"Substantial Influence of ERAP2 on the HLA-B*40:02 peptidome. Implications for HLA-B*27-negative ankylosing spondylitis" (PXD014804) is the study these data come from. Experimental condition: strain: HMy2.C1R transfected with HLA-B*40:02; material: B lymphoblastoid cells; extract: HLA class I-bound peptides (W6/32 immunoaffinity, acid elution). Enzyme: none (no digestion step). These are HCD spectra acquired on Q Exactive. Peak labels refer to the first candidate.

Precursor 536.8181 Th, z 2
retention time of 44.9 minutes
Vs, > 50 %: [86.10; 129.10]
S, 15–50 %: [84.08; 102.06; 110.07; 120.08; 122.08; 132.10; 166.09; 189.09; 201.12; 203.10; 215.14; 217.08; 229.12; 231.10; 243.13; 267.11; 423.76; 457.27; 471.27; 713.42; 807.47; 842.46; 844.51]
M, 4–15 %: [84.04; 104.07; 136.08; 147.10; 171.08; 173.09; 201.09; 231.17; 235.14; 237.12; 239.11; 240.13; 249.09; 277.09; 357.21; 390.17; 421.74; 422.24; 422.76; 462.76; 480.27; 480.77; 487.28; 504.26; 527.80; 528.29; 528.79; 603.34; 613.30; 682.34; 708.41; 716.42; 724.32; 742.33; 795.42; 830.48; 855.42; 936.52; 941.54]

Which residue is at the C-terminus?
Leucine or isoleucine [L/I].

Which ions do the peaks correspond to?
{"84.04": "immonium E-H2O", "84.08": "immonium K-NH3", "86.10": "immonium L/I", "102.06": "immonium E", "132.10": "y1", "201.12": "a2", "229.12": "b2", "231.17": "y2", "357.21": "b3", "421.74": "b7^2", "422.76": "y7^2", "471.27": "b8^2", "487.28": "y8^2", "603.34": "y5", "713.42": "b6", "716.42": "y6", "842.46": "b7", "844.51": "y7", "941.54": "b8"}

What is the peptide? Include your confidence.
VEKLKDEVL (99%)

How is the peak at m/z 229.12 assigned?
What appears at m/z 229.12 is b2, namely the first 2 residues (VE), charge 1+.

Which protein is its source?
Dynactin subunit 1 (DCTN1, Q14203), residues 1199 to 1207.

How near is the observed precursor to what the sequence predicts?
We calculate m/z 536.8161, so the error is +3.8 ppm.

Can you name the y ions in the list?
y1, y2, y5, y6, y7 and y8.